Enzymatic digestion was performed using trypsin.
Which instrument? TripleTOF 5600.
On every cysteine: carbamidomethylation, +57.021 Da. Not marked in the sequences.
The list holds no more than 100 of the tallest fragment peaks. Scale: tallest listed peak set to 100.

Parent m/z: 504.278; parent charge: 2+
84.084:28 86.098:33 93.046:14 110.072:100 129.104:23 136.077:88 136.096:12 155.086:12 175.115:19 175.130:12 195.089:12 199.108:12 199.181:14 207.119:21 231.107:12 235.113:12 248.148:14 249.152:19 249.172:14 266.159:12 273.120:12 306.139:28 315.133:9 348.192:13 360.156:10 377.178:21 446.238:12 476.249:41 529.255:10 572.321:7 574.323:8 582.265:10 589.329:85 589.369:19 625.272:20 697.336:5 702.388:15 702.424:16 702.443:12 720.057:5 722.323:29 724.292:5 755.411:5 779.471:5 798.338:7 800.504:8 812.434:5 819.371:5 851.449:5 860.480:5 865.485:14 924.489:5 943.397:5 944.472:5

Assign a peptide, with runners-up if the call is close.
  AAYILVSDR (0.99)

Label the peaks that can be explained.
86.098 [imm L/I], 136.077 [imm Y], 273.120 [y2-NH3], 306.139 [b3], 348.192 [AYI internal], 360.156 [y3-NH3], 377.178 [y3], 476.249 [y4], 589.329 [y5], 702.424 [y6], 865.485 [y7]

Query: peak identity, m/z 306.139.
What appears at m/z 306.139 is b3, namely the first 3 residues (AAY), charge 1+.

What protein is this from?
Lactate utilization protein C (lutC, O32259), residues 232 to 240.